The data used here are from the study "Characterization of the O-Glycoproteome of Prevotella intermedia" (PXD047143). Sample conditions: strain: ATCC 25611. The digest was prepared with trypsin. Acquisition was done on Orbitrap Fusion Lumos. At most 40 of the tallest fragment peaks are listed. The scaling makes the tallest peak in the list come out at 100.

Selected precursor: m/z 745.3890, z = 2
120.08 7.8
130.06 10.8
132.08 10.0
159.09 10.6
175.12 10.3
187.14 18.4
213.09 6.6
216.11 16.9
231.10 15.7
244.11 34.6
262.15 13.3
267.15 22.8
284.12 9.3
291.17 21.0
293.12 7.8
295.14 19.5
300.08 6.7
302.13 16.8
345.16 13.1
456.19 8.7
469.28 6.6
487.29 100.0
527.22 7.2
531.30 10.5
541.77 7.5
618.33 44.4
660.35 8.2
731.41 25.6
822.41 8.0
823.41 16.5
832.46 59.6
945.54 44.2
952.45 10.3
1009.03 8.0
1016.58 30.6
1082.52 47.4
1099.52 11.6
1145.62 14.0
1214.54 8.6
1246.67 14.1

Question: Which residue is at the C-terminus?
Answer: Lysine (K).

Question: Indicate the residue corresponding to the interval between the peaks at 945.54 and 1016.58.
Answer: The residue matching the gap of 71.04 is alanine (A), residue mass 71.04.

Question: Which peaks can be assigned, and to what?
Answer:
mz,ion
291.17,y3
487.29,y5
618.33,y6
731.41,y7
832.46,y8
945.54,y9
1016.58,y10
1145.62,y11
1246.67,y12
244.11,b2
345.16,b3
469.28,y5-H2O
456.19,b4-H2O
527.22,b5-H2O
1082.52,b10-H2O
216.11,a2
213.09,internal TE-H2O
231.10,internal TE
284.12,internal TEA-H2O
302.13,internal TEA
159.09,W immonium

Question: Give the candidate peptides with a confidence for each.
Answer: GWTEALTLMPVGSK
Confidence in the match: 99%
Probably co-isolated: DC(+57.02)DFEYEGWIR [z=2] - y1 175.12, y4 531.30, y5 660.35, y6 823.41, y7 952.45, y8 1099.52, y9 1214.54